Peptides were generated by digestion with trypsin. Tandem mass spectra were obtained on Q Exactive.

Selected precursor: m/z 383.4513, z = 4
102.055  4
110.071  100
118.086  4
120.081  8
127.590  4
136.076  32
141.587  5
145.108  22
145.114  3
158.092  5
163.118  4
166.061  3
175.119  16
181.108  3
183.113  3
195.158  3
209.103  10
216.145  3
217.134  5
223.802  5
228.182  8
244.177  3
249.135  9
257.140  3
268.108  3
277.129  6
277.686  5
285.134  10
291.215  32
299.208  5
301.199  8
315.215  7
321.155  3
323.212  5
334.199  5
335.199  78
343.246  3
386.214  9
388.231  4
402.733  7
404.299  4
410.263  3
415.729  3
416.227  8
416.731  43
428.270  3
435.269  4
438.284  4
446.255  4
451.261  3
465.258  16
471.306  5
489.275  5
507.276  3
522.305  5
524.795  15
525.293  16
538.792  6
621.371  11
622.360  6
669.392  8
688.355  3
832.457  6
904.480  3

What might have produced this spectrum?
#1 (itraq4)-HK(itraq4)DYPFHAEV [90%]

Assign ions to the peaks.
imm E	102.055
imm H	110.071
y1	118.086
imm F	120.081
imm Y	136.076
b1++	141.587
cleaved tag	145.108
int(HA-CO)	181.108
int(HA)	209.103
b3+++	223.802
int(FH-CO)	257.140
b2++	277.686
int(FH)	285.134
b3++	335.199
int(K(itraq4)D)	388.231
b4++	416.731
b5++	465.258
b6++	538.792
b3	669.392
b4	832.457

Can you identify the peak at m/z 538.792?
m/z 538.792 = b6++; the first 6 residues (HKDYPF), charge 2+.